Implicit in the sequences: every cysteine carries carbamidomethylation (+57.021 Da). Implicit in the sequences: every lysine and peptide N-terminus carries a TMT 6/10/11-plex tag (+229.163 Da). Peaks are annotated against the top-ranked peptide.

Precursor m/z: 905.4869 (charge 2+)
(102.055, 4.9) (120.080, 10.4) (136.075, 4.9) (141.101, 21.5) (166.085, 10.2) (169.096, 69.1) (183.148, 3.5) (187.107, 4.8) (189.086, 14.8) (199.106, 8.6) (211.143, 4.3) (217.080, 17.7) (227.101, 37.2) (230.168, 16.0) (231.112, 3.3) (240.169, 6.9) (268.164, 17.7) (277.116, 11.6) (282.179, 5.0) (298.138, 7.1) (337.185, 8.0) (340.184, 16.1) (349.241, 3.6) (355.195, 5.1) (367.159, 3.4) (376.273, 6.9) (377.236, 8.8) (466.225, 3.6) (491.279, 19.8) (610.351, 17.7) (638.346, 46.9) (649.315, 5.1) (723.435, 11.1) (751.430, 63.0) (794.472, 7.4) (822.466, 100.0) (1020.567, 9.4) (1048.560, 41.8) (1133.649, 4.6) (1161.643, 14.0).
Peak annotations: 166.09 is y1 +F, 649.32 is y6, 377.24 is b1 +F, 491.28 is b2 +N, 638.35 is b3 +F, 751.43 is b4 +L, 822.47 is b5 +A, 1048.56 is b7 +PE, 1161.64 is b8 +L, 277.12 is y2-H2O, 349.24 is a1, 610.35 is a3, 723.44 is a4, 794.47 is a5, 1020.57 is a7, 1133.65 is a8, 141.10 is internal-AP-CO, 169.10 is internal-AP, 183.15 is internal-LP-CO, 187.11 is internal-VS, 189.09 is internal-SE-CO, 199.11 is internal-PE-CO, 211.14 is internal-LP, 217.08 is internal-SE, 227.10 is internal-PE, 268.16 is internal-PAV, 282.18 is internal-LAP, 298.14 is internal-APE, 340.18 is internal-PEL, 355.20 is internal-PAVS, 102.06 is E immonium, 120.08 is F immonium, 230.17 is cleaved tag
Candidates:
- FNFLAPELPAVSEF, probability 0.99
PTMs: only the fixed ones
Molecular formula: C85[13C]4H129N16[15N]O23
Theoretical neutral mass: 1808.9552 Da
Precursor error: +2.2 ppm
Backbone bonds with an ion: 8 of 13
Protein match: Trifunctional enzyme subunit beta, mitochondrial (HADHB, P55084)
Order taken from the database: P6-E7, P9-E13

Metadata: The sample originates from Homo sapiens. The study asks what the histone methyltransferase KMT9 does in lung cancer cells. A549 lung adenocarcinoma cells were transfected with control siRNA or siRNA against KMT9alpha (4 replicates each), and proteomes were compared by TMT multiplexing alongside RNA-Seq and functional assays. Conditions of this sample: strain: A549; material: cells; time: 3 days after transfection; medium: DMEM with 10% fetal calf serum; mixed conditions: siControl and siKMT9alpha knock-down, 4 replicates each. The enzyme used for digestion was trypsin. Spectra were acquired by HCD fragmentation; the instrument was Q Exactive.